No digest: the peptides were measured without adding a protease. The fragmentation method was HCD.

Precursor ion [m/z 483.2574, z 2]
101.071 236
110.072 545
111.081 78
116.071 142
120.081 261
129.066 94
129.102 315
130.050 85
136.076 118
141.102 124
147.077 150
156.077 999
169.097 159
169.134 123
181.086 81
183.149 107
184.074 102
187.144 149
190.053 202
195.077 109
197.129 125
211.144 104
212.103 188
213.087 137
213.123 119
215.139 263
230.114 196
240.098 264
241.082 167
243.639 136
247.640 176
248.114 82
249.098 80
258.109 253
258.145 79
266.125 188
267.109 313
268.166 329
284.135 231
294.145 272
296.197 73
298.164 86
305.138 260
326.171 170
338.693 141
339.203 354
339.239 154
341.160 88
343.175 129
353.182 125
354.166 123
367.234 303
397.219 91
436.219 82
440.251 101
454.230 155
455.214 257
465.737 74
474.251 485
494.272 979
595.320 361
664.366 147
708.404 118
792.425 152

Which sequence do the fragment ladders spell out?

Precursor m/z 483.2574 at 2+ works out to 964.500 Da neutral mass.

Series: y; read from: C-terminus; start: water plus a proton (19.018):
y1 156.077: +137.059 = H
y2 284.135: +128.058 = Q
y3 397.219: +113.084 = L/I
y4 494.272: +97.053 = P
y5 595.320: +101.048 = T
y6 708.404: +113.084 = L/I
Remainder from the last y ion to MH+: 257.10 = a gap that could be A + W, or E + Q

Combined: {257.10}LTPLQH. These steps give only the mass of each gap. L is written for L/I.

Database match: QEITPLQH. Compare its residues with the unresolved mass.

The gap of 257.10 is QE, calculated 257.101.
Whole peptide: calculated 964.498 Da, measured 964.500.

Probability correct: 99%
Interpreted peaks: a1 (101.071); immonium H (110.072); y1 (156.077); internal-PL-CO (183.149); internal-IT-CO (187.144); internal-IT-H2O (197.129); internal-PL (211.144); internal-IT (215.139); a2 (230.114); b2-H2O (240.098); b2-NH3 (241.082); y4²⁺ (247.640); b2 (258.109); y2-H2O (266.125); y2-NH3 (267.109); y2 (284.135); y5²⁺ (298.164); internal-PLQ (339.203); b3-H2O (353.182); b3-NH3 (354.166); y3 (397.219); internal-TPLQ (440.251); b4-H2O (454.230); b4-NH3 (455.214); prec-H2O²⁺ (474.251); y4 (494.272); y5 (595.320); b6-H2O (664.366); y6 (708.404); b7-H2O (792.425)